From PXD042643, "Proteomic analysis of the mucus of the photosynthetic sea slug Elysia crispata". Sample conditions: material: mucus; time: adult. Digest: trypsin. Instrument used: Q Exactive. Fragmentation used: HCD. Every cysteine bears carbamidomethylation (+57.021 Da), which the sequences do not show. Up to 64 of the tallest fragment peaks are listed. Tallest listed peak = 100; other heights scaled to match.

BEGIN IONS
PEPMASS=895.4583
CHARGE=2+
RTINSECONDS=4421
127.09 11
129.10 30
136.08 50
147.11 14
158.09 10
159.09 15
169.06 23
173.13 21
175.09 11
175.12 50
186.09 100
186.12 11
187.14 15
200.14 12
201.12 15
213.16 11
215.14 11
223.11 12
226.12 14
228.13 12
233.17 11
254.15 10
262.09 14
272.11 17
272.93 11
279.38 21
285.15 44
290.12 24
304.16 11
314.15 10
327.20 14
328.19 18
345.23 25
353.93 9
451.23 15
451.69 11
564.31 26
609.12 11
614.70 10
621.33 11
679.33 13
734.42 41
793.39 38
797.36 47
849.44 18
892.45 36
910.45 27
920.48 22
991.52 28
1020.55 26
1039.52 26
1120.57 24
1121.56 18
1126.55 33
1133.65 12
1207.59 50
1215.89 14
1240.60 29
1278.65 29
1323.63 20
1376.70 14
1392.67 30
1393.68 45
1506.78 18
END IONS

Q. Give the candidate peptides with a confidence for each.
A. GQVLNASEAADLFEGLR
ID confidence: confident, 99%
Alternatives: -

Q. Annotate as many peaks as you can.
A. 158.09 a2 | 169.06 b2-NH3 | 175.12 y1 | 186.09 b2 | 285.15 b3 | 327.20 int VLN | 345.23 y3 | 621.33 y5 | 734.42 y6 | 849.44 y7 | 920.48 y8 | 991.52 y9 | 1120.57 y10 | 1207.59 y11 | 1278.65 y12 | 1392.67 y13 | 1393.68 y13 13C

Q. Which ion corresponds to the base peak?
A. m/z 186.09 is identified as b2, representing the first 2 residues (GQ), charge 1+.

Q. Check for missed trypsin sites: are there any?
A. Zero missed sites.

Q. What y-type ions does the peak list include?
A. y1, y3, y5, y6, y7, y8, y9, y10, y11, y12 and y13.